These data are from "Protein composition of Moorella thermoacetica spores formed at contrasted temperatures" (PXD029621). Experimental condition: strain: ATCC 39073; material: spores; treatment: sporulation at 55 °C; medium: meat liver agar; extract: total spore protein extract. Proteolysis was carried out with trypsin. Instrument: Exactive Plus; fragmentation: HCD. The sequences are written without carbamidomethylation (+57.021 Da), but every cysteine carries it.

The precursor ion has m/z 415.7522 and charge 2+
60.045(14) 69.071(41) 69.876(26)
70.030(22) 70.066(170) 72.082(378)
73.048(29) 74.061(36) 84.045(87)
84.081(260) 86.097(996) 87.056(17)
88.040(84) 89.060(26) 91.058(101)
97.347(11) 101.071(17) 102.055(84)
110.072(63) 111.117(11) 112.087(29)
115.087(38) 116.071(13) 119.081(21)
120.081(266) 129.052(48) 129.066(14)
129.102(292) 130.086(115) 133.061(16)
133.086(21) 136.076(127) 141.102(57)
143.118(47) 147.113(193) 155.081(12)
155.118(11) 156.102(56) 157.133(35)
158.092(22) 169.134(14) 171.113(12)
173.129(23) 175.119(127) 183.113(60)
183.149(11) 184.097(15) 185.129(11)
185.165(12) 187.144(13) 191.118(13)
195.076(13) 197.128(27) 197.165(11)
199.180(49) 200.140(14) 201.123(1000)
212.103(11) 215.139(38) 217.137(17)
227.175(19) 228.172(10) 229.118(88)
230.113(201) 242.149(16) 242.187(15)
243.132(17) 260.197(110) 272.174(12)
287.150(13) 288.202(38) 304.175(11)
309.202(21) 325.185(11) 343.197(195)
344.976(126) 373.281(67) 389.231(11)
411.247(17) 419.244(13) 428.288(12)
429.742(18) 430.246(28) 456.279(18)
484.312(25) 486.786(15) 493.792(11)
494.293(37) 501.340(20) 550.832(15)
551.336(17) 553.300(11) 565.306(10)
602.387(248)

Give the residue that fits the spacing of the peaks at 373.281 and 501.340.
The gap is 128.059, which matches glutamine (Q), residue mass 128.059.

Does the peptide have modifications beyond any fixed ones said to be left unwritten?
None to report.

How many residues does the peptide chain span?
The peptide is 7 residues long.

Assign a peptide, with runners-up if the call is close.
DITQLIK
Reliability: fairly high

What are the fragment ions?
74.061 (imm(T)); 84.045 (imm(Q-NH3)); 84.081 (imm(K-NH3)); 86.097 (imm(L/I)); 88.040 (a1); 101.071 (imm(Q)); 129.102 (y1-H2O); 130.086 (y1-NH3); 147.113 (y1); 187.144 (int(IT-CO)); 197.128 (int(IT-H2O)); 199.180 (int(LI-CO)); 201.123 (a2); 212.103 (int(TQ-H2O)); 215.139 (int(IT)); 227.175 (int(LI)); 229.118 (b2); 230.113 (int(TQ)); 242.149 (int(QL)); 242.187 (y2-H2O); 260.197 (y2); 325.185 (int(ITQ-H2O)); 343.197 (int(ITQ)); 373.281 (y3); 456.279 (int(ITQL)); 484.312 (y4-NH3); 501.340 (y4); 553.300 (b5-H2O); 602.387 (y5)